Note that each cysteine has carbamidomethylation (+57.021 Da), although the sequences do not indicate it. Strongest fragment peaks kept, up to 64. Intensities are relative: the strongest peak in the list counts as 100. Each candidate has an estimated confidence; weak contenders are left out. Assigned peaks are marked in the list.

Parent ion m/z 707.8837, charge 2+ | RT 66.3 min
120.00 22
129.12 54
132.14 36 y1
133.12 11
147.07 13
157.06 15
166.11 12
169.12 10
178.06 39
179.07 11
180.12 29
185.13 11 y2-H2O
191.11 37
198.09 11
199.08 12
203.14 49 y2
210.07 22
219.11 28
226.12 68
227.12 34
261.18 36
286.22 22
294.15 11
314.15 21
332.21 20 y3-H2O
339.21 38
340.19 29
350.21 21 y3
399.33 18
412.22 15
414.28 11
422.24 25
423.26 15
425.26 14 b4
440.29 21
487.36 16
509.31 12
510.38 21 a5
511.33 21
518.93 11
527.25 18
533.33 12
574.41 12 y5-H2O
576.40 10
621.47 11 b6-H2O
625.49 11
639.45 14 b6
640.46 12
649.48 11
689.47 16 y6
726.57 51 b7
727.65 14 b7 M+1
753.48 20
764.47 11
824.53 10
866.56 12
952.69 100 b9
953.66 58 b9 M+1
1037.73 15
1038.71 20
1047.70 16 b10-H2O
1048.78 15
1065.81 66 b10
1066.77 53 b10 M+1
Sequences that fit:
1. KAPQLTSPELM[Oxidation]AL: 99%
Monoisotopic mass: 1413.7538 Da
Error: -0.6 ppm
Neutral mass: 1413.753 Da
Peptide ends: one end was not made by the enzyme
Order not fixed by the main ion series: K1-Q4, L5-T6, P8-E9

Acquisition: Protease for the digest: trypsin. Fragmentation was done with HCD. Fragment tolerance: 0.5 m/z.